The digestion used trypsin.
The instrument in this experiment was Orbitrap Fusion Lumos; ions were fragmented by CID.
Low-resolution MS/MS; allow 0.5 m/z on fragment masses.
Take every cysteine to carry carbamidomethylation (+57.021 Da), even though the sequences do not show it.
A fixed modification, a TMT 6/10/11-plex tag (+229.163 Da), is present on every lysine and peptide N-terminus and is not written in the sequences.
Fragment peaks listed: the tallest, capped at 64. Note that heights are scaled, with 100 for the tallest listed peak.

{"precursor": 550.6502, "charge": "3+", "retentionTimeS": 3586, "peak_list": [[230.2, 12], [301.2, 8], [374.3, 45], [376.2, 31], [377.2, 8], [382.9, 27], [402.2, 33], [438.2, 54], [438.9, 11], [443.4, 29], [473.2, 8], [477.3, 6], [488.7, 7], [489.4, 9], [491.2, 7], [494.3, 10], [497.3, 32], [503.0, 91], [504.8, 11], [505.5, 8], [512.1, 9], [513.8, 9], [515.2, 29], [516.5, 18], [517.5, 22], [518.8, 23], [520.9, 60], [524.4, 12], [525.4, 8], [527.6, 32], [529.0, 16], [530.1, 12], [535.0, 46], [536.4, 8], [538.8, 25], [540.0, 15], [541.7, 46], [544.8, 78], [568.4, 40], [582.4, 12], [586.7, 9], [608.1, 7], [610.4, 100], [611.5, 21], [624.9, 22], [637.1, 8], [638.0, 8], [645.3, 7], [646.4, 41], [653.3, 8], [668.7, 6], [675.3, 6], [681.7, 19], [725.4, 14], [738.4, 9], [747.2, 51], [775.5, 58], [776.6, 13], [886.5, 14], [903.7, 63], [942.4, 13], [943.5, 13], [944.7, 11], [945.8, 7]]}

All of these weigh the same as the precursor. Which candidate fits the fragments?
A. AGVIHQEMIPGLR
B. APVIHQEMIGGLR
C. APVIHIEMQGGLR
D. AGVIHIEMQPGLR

B, peptide APVIHQEMIGGLR. Matched fragment ions of the b and y series: 7 for A, 19 for B, 14 for C and 7 for D.

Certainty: 0.99
Identified fragments: 402.2: y4; 515.2: y5; 646.4: y6; 775.5: y7; 520.9: y9^2; 675.3: y12^2; 301.2: b1; 497.3: b3; 610.4: b4; 374.3: b5^2; 438.2: b6^2; 503.0: b7^2; 568.4: b8^2; 624.9: b9^2; 653.3: b10^2; 681.7: b11^2; 738.4: b12^2; 443.4: y8-H2O^2; 582.4: a4; 544.8: p-H2O^3; 611.5: b4 iso1; 776.6: y7 iso1